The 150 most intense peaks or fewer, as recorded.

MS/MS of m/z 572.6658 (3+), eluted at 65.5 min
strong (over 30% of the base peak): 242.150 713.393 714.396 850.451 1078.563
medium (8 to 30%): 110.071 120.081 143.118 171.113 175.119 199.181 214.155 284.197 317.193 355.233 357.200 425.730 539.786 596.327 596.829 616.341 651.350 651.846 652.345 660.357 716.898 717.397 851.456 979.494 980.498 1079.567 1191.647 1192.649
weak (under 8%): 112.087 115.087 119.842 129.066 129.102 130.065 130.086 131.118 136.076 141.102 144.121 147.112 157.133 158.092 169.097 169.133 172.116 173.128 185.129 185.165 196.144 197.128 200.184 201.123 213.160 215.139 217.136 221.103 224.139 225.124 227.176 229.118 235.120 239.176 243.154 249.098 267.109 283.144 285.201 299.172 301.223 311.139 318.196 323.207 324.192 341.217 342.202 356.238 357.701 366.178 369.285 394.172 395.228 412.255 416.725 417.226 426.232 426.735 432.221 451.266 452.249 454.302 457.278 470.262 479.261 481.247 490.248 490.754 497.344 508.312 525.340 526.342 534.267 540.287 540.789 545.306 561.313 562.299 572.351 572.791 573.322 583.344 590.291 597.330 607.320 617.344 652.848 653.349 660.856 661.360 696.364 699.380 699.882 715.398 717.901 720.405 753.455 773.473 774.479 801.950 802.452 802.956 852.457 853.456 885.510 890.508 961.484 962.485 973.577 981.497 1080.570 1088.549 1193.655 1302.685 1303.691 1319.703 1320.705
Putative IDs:
1. IGIIQIVEHPALDAAR (prob. 99%)
Theoretical neutral mass: 1714.9730 Da; Precursor error: +1.5 ppm; Intensity explained: 85%; Bond coverage: 14 of 15; Precursor neutral mass: 1714.976 Da; Stretches of unproven order: none
Identified fragments: 713.393 = y7, 714.396 = y7 isotope, 850.451 = y8, 242.150 = internal IQ, 1078.563 = y10, 651.846 = y12-NH3++, 979.494 = y9, 284.197 = b3, 171.113 = b2, 317.193 = y3, 110.071 = Imm-H, 596.327 = y11++, 652.345 = y12-NH3++ isotope, 1079.567 = y10 isotope, 143.118 = a2, 716.898 = y13++, 1191.647 = y11, 539.786 = y10++, 851.456 = y8 isotope, 980.498 = y9 isotope, 199.181 = internal II-CO, 355.233 = internal IIQ, 596.829 = y11++ isotope, 651.350 = y12-H2O++, 1192.649 = y11 isotope, 425.730 = y8++, 214.155 = internal IQ-CO, 175.119 = y1, 660.357 = y12++, 616.341 = y6, 357.200 = y7++, 717.397 = y13++ isotope, 412.255 = internal GIIQ, 660.856 = y12++ isotope, 715.398 = y7 2nd isotope, 540.287 = y10++ isotope, 801.950 = y15++, 652.848 = y12-NH3++ 2nd isotope, 545.306 = y5, 366.178 = internal VEH, 802.452 = y15++ isotope, 426.232 = y8++ isotope, 490.248 = y9++, 267.109 = internal EH, 416.725 = y8-H2O++, 1080.570 = y10 2nd isotope, 1319.703 = y12, 525.340 = b5, 227.176 = internal II, 185.165 = internal IV-CO, 285.201 = b3 isotope, 470.262 = internal QIVE, 432.221 = y4, 479.261 = internal IVEH, 243.154 = internal IQ isotope, 661.360 = y12++ 2nd isotope, 341.217 = internal QIV, 597.330 = y11++ 2nd isotope, 981.497 = y9 2nd isotope, 696.364 = y7-NH3, 213.160 = internal IV, 229.118 = internal VE, 802.956 = y15++ 2nd isotope, 717.901 = y13++ 2nd isotope, 417.226 = y8-H2O++ isotope, 201.123 = internal VE-CO, 169.097 = internal PA, 852.457 = y8 2nd isotope, 1193.655 = y11 2nd isotope, 249.098 = internal EH-H2O, 1320.705 = y12 isotope, 172.116 = b2 isotope, 318.196 = y3 isotope, 540.789 = y10++ 2nd isotope, 357.701 = y7++ isotope, 158.092 = y1-NH3, 617.344 = y6 isotope, 962.485 = y9-H2O isotope, 961.484 = y9-H2O, 356.238 = internal IIQ isotope, 141.102 = internal PA-CO, 157.133 = internal AL-CO, 490.754 = y9++ isotope, 112.087 = Imm-R-NH3, 454.302 = internal IQIV, 1303.691 = y12-NH3 isotope, 481.247 = y9-H2O++, 144.121 = a2 isotope, 508.312 = b5-NH3, 653.349 = y12-NH3++ 3rd isotope, 324.192 = internal IVE-H2O, 235.120 = internal HP, 1302.685 = y12-NH3, 526.342 = b5 isotope, 200.184 = internal II-CO isotope, 853.456 = y8 3rd isotope, 185.129 = internal AL, 497.344 = a5, 426.735 = y8++ 2nd isotope, 342.202 = internal IVE

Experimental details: Digest: trypsin. Data were collected with HCD fragmentation on Orbitrap Exploris 480.